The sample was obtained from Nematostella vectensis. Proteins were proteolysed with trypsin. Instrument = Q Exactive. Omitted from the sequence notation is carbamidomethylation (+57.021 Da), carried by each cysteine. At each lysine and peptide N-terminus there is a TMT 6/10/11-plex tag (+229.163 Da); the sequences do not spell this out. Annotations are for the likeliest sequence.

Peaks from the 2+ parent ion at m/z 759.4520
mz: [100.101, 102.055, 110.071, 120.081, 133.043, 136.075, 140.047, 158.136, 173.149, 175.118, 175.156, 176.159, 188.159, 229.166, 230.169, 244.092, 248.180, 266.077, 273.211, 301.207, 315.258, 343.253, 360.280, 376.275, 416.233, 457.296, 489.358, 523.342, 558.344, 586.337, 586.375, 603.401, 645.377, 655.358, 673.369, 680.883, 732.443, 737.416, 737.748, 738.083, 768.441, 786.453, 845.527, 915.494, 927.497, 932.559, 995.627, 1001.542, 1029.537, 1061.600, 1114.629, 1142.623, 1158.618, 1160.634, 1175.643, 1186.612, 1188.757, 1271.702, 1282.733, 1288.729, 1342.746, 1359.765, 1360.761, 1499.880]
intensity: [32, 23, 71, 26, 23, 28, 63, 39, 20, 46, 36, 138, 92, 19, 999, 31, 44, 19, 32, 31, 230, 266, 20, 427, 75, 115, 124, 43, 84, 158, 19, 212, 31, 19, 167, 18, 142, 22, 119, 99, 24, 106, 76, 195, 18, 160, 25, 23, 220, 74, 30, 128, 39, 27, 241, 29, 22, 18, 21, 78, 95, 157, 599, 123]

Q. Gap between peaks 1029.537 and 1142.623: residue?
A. Peak-to-peak difference 113.086; matches leucine or isoleucine (L/I), residue mass 113.084.

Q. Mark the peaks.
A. 376.275 (y1) | 489.358 (y2) | 603.401 (y3) | 732.443 (y4) | 845.527 (y5) | 932.559 (y6) | 1061.600 (y7) | 1175.643 (y8) | 343.253 (b1) | 457.296 (b2) | 586.337 (b3) | 673.369 (b4) | 786.453 (b5) | 915.494 (b6) | 1029.537 (b7) | 1142.623 (b8) | 586.375 (y3-NH3) | 1158.618 (y8-NH3) | 655.358 (b4-H2O) | 768.441 (b5-H2O) | 315.258 (a1) | 558.344 (a3) | 645.377 (a4) | 1001.542 (a7) | 1114.629 (a8) | 244.092 (int NE) | 102.055 (imm(E)) | 230.169 (tag ion)

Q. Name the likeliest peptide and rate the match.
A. INESIENIK
Confidence: 0.99

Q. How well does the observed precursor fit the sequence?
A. The m/z should be 759.4506 in theory, so the error is +1.8 ppm.

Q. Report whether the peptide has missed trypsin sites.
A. None.

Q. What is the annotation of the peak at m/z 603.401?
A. The annotation at m/z 603.401 is y3, which stands for the last 3 residues (NIK), charge 1+.

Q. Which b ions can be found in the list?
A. b1, b2, b3, b4, b5, b6, b7 and b8.